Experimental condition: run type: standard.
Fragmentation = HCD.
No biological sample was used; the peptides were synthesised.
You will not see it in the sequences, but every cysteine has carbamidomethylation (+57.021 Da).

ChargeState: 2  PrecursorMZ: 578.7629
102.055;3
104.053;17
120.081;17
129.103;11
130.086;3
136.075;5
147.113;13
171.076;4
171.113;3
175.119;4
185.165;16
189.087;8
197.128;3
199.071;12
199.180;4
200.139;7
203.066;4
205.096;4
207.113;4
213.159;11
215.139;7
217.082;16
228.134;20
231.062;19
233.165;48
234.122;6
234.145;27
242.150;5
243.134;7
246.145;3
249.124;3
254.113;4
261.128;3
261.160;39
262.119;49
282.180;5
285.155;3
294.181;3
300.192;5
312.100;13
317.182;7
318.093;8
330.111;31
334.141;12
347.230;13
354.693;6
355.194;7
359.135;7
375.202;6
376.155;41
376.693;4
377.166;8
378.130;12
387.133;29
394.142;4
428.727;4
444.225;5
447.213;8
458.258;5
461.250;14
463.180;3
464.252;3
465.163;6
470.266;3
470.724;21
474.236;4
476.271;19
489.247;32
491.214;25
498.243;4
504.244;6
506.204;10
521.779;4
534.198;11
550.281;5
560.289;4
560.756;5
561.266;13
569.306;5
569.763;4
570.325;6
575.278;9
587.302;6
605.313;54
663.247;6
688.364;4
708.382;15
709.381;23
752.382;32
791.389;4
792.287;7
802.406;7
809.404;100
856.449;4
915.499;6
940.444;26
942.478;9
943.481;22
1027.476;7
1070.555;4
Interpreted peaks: 102.055 -> a1 | 104.053 -> Imm-M | 120.081 -> Imm-F | 129.103 -> y1-H2O | 130.086 -> y1-NH3 | 147.113 -> y1 | 189.087 -> a2 | 199.071 -> b2-H2O | 205.096 -> int GF | 217.082 -> b2 | 234.145 -> y2 | 330.111 -> b3-H2O | 334.141 -> int GFE | 347.230 -> y3 | 376.693 -> y6^2 | 387.133 -> b4-H2O | 458.258 -> y4-H2O | 463.180 -> int GFEE | 470.724 -> y8^2 | 476.271 -> y4 | 534.198 -> b5-H2O | 569.763 -> p-H2O^2 | 587.302 -> y5-H2O | 605.313 -> y5 | 663.247 -> b6-H2O | 752.382 -> y6 | 791.389 -> y7-H2O | 792.287 -> b7-H2O | 809.404 -> y7 | 940.444 -> y8 | 1027.476 -> y9
Leading candidate: ESMGFEELSK, almost certain, 99%
PTMs: none
Chemical formula: C49H77N11O19S
Precursor mass error: -0.5 ppm
Bonds covered: 9 of 9
Measured neutral mass: 1155.511 Da
Order taken from the database: none
Likely co-fragmented peptide: ELLNLAENNK/2 at m/z 579.31, with 243.134 -> b2 | 375.202 -> y3 | 504.244 -> y4 | 575.278 -> y5 | 688.364 -> y6 | 802.406 -> y7